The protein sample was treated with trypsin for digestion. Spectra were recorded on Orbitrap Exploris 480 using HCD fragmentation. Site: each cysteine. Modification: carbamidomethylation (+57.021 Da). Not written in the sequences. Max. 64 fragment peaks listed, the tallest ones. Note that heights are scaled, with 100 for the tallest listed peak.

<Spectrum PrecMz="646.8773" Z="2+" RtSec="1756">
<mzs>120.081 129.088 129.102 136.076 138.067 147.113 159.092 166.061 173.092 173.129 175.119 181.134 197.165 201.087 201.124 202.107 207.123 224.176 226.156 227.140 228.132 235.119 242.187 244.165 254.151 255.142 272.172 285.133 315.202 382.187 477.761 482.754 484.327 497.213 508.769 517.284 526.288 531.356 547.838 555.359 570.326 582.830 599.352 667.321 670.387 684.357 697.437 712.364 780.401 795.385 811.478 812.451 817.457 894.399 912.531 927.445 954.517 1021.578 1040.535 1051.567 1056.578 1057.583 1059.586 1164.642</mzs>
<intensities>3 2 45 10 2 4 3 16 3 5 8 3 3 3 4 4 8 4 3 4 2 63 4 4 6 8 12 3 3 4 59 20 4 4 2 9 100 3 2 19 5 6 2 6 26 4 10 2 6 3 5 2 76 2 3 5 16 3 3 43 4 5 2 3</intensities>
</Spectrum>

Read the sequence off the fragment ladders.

Precursor (2+) at m/z 646.8773: neutral mass 1291.740 Da.

Start at 19.018 (water plus a proton) and follow the y series from the C-terminus:
y1 175.119: +156.101 = R
y2 272.172: +97.053 = P
y4 484.327: +212.155 = perhaps L/I + V (order unknown)
y5 555.359: +71.032 = A
y6 670.387: +115.028 = D
y7 817.457: +147.070 = F
y8 954.517: +137.060 = H
y9 1051.567: +97.050 = P
y10 1164.642: +113.075 = L/I
End of the y ladder to MH+: 128.11 = K

b series, read from the N-terminus, starting from a proton (1.007):
b2 242.187: +241.180 = perhaps K + L/I (order unknown)
b? 1021.578: +779.391 = a gap, not read here
Beyond the last b ion, up to the whole peptide (MH+, less water): 253.16 = perhaps P + R (order unknown)

The steps fix KLPHFDA{212.155}PR, where a mass stands for residues that they leave open. Leu and Ile weigh the same, so both are written L.

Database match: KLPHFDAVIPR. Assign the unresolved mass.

Gap 212.155 -> VI (212.152)
Its calculated mass is 1291.740 Da, and the precursor gives 1291.740.

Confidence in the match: firm, 99%
Peak labels: 175.119 -> y1; 272.172 -> y2; 484.327 -> y4; 555.359 -> y5; 670.387 -> y6; 817.457 -> y7; 954.517 -> y8; 477.761 -> y8²⁺; 1051.567 -> y9; 526.288 -> y9²⁺; 1164.642 -> y10; 582.830 -> y10²⁺; 242.187 -> b2; 1021.578 -> b9; 255.142 -> y2-NH3; 517.284 -> y9-H2O²⁺; 224.176 -> b2-H2O; 207.123 -> internal PH-CO; 235.119 -> internal PH; 285.133 -> internal HF; 382.187 -> internal PHF; 497.213 -> internal PHFD; 667.321 -> internal PHFDAV; 120.081 -> Imm-F
Likely co-fragmented peptide: AYGSTNPINVVR, 2+, precursor 645.84. Ions: 697.437 -> y6; 811.478 -> y7; 912.531 -> y8; 1056.578 -> y10